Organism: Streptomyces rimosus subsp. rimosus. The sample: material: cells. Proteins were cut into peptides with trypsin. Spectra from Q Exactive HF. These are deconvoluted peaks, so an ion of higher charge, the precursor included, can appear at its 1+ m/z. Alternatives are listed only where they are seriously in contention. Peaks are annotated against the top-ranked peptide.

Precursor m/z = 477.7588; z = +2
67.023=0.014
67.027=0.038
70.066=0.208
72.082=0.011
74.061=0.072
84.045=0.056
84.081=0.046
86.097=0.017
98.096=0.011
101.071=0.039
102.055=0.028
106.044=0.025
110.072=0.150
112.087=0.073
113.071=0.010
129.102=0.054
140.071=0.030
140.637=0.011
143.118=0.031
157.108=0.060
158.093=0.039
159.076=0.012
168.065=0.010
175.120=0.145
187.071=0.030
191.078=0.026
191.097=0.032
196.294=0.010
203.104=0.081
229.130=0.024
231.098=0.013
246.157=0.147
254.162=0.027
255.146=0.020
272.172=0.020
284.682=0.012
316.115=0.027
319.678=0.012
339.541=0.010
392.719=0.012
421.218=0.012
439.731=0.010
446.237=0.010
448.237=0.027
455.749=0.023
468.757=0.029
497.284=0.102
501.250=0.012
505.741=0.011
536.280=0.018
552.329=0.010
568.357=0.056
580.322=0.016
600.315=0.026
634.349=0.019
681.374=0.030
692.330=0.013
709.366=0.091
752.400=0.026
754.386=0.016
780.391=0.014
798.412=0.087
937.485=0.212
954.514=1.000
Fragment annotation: 954.514 = precursor | 70.066 = immonium P | 246.157 = y2 | 175.120 = y1 | 709.366 = b6 | 798.412 = y7 | 112.087 = immonium R-NH3 | 74.061 = immonium T | 157.108 = y1-H2O | 84.045 = immonium E-H2O | 158.093 = y1-NH3 | 101.071 = immonium Q | 681.374 = a6 | 468.757 = precursor-H2O(2+) | 102.055 = immonium E | 254.162 = b2 | 600.315 = y5 | 229.130 = y2-NH3 | 580.322 = b5 | 552.329 = a5
What it could be:
#1 RPTPQEAR (0.99)
PTMs: none
Formula: C39H67N15O13
Calculated mass: 953.5043 Da
Precursor mass error: -1.3 ppm
Explained intensity: 62%
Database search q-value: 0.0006
From protein: Integral membrane bound transporter domain-containing protein (SRIMR7_05940, A0ABY3YUI2)
Organism: Streptomyces rimosus
Precursor neutral mass: 953.503 Da
Order not fixed by the main ion series: P4-Q5